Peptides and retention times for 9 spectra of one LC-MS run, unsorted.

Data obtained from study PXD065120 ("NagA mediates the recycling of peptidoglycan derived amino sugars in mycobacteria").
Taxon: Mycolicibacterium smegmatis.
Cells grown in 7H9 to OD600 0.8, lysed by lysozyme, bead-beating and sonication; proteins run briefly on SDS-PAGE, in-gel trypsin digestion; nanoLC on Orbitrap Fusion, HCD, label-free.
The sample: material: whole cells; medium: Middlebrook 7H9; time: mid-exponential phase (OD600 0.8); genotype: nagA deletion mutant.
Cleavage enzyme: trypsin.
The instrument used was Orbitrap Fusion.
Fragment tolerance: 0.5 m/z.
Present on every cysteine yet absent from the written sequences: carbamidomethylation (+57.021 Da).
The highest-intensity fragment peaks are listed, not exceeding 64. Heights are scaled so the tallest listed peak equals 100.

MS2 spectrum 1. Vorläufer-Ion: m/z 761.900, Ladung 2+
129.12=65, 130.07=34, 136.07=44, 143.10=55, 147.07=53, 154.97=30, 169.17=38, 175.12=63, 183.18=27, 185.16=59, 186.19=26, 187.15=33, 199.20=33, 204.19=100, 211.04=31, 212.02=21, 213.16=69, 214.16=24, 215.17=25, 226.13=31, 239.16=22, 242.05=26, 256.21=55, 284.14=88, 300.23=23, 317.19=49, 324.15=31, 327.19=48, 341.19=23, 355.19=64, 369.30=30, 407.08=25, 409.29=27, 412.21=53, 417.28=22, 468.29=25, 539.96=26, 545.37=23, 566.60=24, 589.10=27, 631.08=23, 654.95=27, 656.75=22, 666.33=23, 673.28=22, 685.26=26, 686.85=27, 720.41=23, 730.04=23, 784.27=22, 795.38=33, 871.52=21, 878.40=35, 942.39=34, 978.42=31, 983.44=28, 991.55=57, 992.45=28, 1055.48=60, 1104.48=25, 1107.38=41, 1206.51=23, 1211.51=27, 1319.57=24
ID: VLAAILFEQTM[Oxidation]DR
Probability: 99%
Peak assignments: 175.12 (y1), 185.16 (a2), 213.16 (b2), 256.21 (a3), 284.14 (b3), 327.19 (a4), 355.19 (b4), 468.29 (b5), 666.33 (y5), 795.38 (y6), 942.39 (y7), 1055.48 (y8)
Elution time: 89.4 minutes

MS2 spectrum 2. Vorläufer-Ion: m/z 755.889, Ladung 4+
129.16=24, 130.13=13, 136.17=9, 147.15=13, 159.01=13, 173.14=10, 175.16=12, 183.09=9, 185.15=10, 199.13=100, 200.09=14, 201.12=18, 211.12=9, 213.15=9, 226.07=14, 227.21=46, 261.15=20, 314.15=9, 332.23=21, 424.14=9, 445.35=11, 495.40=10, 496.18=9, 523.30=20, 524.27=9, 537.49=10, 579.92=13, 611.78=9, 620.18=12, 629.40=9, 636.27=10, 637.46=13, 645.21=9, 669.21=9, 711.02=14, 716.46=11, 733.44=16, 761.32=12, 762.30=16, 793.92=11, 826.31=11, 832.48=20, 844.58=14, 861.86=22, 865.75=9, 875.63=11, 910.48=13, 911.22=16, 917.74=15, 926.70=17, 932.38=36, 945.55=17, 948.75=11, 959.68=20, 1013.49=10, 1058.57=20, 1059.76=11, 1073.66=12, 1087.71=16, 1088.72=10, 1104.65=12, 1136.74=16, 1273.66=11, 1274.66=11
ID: ILAEANHPLVIQAETM[Oxidation]DAGADKAAELANK
Probability: 99%
Peak assignments: 129.16 (y1-H2O), 147.15 (y1), 199.13 (a2), 227.21 (b2), 261.15 (y2), 332.23 (y3), 445.35 (y4), 579.92 (y12++), 637.46 (y13++), 711.02 (y14++), 716.46 (y7), 761.32 (y15++), 844.58 (y8), 861.86 (y17++), 865.75 (b16-H2O++ or y25+++), 932.38 (b17++ or y27+++), 959.68 (b9 or y9), 1013.49 (y10-NH3), 1058.57 (b10), 1059.76 (b10 iso1), 1087.71 (y11), 1088.72 (y11 iso1), 1136.74 (y22++), 1273.66 (y13), 1274.66 (y13 iso1)
Elution time: 56.7 minutes

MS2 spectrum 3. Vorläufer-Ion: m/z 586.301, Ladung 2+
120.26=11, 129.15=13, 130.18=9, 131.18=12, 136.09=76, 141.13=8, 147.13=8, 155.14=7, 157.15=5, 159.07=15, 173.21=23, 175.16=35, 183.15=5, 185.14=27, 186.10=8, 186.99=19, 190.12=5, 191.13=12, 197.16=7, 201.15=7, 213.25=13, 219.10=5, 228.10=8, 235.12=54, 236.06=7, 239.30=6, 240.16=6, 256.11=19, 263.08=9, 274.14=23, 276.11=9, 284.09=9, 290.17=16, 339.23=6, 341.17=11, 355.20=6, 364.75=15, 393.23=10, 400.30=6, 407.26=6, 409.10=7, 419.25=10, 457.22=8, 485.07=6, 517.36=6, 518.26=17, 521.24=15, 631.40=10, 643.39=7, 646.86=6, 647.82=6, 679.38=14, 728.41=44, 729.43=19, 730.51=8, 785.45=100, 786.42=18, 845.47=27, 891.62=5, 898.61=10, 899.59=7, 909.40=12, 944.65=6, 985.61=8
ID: ADSLGPLVEDR
Probability: 99%
Peak assignments: 157.15 (y1-H2O), 159.07 (a2), 175.16 (y1), 186.99 (b2), 256.11 (b3-H2O), 274.14 (b3), 290.17 (y2), 364.75 (y6++), 393.23 (y7++), 419.25 (y3), 518.26 (y4), 631.40 (y5), 728.41 (y6), 729.43 (y6 iso1), 785.45 (y7), 786.42 (y7 iso1), 898.61 (y8), 899.59 (y8 iso1), 985.61 (y9)
Elution time: 49.1 minutes

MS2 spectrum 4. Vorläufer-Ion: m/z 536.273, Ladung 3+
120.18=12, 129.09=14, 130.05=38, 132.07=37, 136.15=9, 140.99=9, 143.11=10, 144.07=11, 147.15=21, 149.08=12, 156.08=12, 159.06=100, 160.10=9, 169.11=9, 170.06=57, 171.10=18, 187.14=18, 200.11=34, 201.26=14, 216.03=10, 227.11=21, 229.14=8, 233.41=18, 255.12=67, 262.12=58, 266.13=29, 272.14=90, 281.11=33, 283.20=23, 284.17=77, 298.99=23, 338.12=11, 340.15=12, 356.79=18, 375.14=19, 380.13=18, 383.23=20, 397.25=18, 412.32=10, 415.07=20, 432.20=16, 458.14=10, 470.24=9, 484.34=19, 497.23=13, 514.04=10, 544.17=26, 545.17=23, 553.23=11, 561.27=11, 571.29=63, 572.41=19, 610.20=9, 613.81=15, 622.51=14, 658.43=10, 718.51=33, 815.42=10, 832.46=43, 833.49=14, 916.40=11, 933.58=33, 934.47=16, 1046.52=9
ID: WLGGM[Oxidation]LTNFSTVHK
Probability: 99%
Peak assignments: 120.18 (imm F), 129.09 (y1-H2O), 147.15 (y1), 159.06 (imm W), 272.14 (a2), 281.11 (b5++), 284.17 (y2), 383.23 (y3), 484.34 (y4), 561.27 (b5), 571.29 (y5), 572.41 (y5 iso1), 718.51 (y6), 815.42 (y7-NH3), 832.46 (y7), 833.49 (y7 iso1), 933.58 (y8), 934.47 (y8 iso1), 1046.52 (y9)
Elution time: 60.2 minutes

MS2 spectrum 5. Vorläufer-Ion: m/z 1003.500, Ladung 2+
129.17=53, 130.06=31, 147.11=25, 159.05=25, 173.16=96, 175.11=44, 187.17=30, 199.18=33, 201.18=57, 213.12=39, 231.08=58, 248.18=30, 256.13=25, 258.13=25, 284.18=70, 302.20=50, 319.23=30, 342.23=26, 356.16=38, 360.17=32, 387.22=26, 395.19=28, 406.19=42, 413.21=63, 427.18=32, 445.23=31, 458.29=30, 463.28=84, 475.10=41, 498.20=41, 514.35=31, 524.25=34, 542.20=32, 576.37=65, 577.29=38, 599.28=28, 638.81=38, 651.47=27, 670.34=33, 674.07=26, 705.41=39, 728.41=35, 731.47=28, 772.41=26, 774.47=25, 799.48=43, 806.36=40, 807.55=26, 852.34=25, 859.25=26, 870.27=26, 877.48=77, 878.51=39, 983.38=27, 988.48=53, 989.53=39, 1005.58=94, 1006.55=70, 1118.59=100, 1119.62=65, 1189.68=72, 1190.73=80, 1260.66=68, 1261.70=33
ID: SLTEEDAAAIQATELGSATK
Probability: 99%
Peak assignments: 129.17 (y1-H2O), 147.11 (y1), 173.16 (a2), 201.18 (b2), 248.18 (y2), 284.18 (b3-H2O), 302.20 (b3), 319.23 (y3), 406.19 (y4), 413.21 (b4-H2O), 463.28 (y5), 576.37 (y6), 705.41 (y7), 806.36 (y8), 807.55 (y8 iso1), 870.27 (b9-H2O), 877.48 (y9), 878.51 (y9 iso1), 983.38 (b10-H2O), 1005.58 (y10), 1006.55 (y10 iso1), 1118.59 (y11), 1119.62 (y11 iso1), 1189.68 (y12), 1260.66 (y13), 1261.70 (y13 iso1)
Elution time: 67.9 minutes

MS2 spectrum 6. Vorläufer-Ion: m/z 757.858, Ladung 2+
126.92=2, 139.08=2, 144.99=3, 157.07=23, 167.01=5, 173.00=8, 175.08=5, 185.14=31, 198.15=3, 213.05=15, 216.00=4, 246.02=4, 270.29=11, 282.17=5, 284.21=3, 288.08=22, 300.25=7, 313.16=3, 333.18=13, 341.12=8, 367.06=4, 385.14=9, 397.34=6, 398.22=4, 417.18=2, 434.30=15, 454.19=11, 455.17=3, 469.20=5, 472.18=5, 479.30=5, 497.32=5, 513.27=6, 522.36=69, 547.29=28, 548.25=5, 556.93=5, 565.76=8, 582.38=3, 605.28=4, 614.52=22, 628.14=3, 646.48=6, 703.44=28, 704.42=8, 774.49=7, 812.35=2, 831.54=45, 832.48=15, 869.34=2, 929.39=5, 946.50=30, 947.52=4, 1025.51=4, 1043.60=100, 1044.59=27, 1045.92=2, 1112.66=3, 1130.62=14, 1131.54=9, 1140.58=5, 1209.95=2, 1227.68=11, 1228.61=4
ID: DGDPSPDGAGVLTSAR
Probability: 99%
Peak assignments: 144.99 (a2), 157.07 (y1-H2O), 173.00 (b2), 175.08 (y1), 246.02 (y2), 288.08 (b3), 333.18 (y3), 367.06 (b4-H2O), 385.14 (b4), 417.18 (y4-NH3), 434.30 (y4), 454.19 (b5-H2O), 472.18 (b5), 522.36 (y11++), 547.29 (y5), 548.25 (y5 iso1), 565.76 (y12++), 614.52 (y13++), 646.48 (y6), 703.44 (y7), 704.42 (y7 iso1), 774.49 (y8), 812.35 (b9), 831.54 (y9), 832.48 (y9 iso1), 869.34 (b10), 929.39 (y10-NH3), 946.50 (y10), 947.52 (y10 iso1), 1025.51 (y11-H2O), 1043.60 (y11), 1044.59 (y11 iso1), 1112.66 (y12-H2O), 1130.62 (y12), 1131.54 (y12 iso1), 1227.68 (y13), 1228.61 (y13 iso1)
Elution time: 46.5 minutes

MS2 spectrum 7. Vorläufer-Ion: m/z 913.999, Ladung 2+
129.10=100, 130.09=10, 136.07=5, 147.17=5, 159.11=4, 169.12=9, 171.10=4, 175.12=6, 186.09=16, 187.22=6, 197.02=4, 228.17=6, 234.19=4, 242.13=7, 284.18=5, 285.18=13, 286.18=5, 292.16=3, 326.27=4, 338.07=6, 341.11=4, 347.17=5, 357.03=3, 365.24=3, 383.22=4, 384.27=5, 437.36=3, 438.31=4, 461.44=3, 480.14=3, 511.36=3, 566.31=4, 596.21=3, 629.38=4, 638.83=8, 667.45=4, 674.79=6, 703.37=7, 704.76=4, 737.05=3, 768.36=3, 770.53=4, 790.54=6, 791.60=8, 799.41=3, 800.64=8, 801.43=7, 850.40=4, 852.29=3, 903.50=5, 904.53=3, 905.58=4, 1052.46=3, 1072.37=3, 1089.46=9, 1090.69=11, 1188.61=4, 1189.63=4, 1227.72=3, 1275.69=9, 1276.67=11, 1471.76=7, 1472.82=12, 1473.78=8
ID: GGIKPVSVWLSHEYVR
Probability: 99%
Peak assignments: 136.07 (imm Y), 159.11 (imm W), 175.12 (y1), 228.17 (b3), 437.36 (y3), 566.31 (y4), 638.83 (y10++), 703.37 (y5), 790.54 (y6), 791.60 (y13-H2O++), 800.64 (y13++), 903.50 (y7), 904.53 (y7 iso1), 1089.46 (y8), 1188.61 (y9), 1189.63 (y9 iso1), 1275.69 (y10), 1471.76 (y12)
Elution time: 55.7 minutes

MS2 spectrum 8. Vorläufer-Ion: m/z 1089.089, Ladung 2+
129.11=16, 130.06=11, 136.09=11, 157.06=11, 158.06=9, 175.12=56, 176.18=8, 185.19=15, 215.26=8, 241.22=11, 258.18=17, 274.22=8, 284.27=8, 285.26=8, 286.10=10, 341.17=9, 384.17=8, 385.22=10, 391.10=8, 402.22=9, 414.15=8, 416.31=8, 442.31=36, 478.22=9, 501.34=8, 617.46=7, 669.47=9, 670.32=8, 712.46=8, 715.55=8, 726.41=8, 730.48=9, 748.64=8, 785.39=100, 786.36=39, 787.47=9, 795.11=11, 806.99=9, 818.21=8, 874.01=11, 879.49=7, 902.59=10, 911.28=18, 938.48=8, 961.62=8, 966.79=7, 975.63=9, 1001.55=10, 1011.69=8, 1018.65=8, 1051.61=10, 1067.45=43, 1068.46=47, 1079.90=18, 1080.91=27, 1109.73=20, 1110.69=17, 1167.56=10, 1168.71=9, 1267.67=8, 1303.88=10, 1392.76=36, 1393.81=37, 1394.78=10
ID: ALTRPGTTLVVPADGYYQVR
Probability: 99%
Peak assignments: 136.09 (imm Y), 157.06 (y1-H2O or a2), 175.12 (y1), 185.19 (b2), 258.18 (a3), 274.22 (y2), 286.10 (b3), 385.22 (y3-NH3), 402.22 (y3), 414.15 (a4), 442.31 (b4), 669.47 (a7), 785.39 (y6), 786.36 (y6 iso1), 806.99 (b16++), 879.49 (b17-H2O++), 1068.46 (y9), 1079.90 (precursor-H2O++), 1109.73 (b11), 1110.69 (b11 iso1), 1167.56 (y10), 1392.76 (b14), 1393.81 (b14 iso1)
Elution time: 62.1 minutes

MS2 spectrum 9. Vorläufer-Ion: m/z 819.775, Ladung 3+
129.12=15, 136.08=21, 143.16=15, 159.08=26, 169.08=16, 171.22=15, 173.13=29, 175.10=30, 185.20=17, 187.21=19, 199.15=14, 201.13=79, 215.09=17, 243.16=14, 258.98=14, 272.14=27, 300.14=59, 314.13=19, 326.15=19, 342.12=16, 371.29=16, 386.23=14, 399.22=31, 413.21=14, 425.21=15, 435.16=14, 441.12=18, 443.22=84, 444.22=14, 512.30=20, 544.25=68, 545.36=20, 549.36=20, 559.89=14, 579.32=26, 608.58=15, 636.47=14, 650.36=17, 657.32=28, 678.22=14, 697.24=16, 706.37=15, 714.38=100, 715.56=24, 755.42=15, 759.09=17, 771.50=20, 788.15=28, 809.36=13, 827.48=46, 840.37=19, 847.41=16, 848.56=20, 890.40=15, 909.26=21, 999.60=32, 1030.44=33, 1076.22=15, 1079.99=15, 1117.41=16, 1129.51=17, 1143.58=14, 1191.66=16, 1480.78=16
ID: AEVVIEAAGHPAALETAIGLTGPGGR
Probability: 99%
Peak assignments: 173.13 (a2), 175.10 (y1), 201.13 (b2), 215.09 (y2-NH3), 272.14 (a3 or y3-NH3), 300.14 (b3), 386.23 (y4), 399.22 (b4), 425.21 (y5-H2O), 443.22 (y5), 444.22 (y5 iso1), 512.30 (b5), 544.25 (y6), 545.36 (y6 iso1), 657.32 (y7), 714.38 (y8), 715.56 (y8 iso1), 755.42 (a8), 771.50 (b16-H2O++), 809.36 (y17++ or y9-H2O), 827.48 (y9), 840.37 (b9), 909.26 (y20++), 999.60 (y11), 1030.44 (y22++), 1076.22 (b23-H2O++), 1079.99 (y23++), 1129.51 (y24++), 1480.78 (y16)
Elution time: 79.8 minutes